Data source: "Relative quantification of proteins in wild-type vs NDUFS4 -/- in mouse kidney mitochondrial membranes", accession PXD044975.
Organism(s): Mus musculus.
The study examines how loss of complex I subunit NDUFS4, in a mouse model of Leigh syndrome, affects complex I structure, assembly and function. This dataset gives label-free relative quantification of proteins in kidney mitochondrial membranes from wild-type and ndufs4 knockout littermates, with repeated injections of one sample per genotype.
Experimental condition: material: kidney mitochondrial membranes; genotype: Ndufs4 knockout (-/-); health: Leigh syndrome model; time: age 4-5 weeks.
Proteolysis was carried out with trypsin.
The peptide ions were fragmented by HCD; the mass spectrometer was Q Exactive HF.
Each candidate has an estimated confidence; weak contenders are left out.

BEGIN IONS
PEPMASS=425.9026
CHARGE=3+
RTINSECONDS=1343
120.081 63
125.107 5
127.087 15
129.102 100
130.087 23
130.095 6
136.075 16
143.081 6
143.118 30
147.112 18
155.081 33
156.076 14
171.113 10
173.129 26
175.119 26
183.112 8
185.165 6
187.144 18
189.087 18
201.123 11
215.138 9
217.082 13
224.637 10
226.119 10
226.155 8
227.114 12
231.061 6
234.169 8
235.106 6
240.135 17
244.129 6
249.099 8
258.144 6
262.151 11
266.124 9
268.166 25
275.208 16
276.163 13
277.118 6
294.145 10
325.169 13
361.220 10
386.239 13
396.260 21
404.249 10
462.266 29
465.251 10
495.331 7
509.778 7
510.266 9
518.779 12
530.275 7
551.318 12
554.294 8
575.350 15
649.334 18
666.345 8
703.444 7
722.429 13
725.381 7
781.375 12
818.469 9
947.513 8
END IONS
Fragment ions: {"147.112": "y1", "275.208": "y2", "404.249": "y3", "551.318": "y4", "276.163": "y4++", "666.345": "y5", "781.375": "y6", "226.155": "b2", "396.260": "b4", "495.331": "b5", "725.381": "b7", "129.102": "y1-H2O", "130.087": "y1-NH3", "386.239": "y3-H2O", "268.166": "internal PGL", "120.081": "imm(F)"}
Ranking:
* KPGLVDDFEKK (confidence 0.99)
Calculated mass: 1274.6871 Da
Precursor mass error: -0.8 ppm
Backbone bonds with an ion: 8 of 10
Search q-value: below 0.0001
Source protein: ATP synthase peripheral stalk subunit d, mitochondrial (Atp5pd, Q9DCX2)
Protein's organism: Mus musculus
Measured neutral mass: 1274.686 Da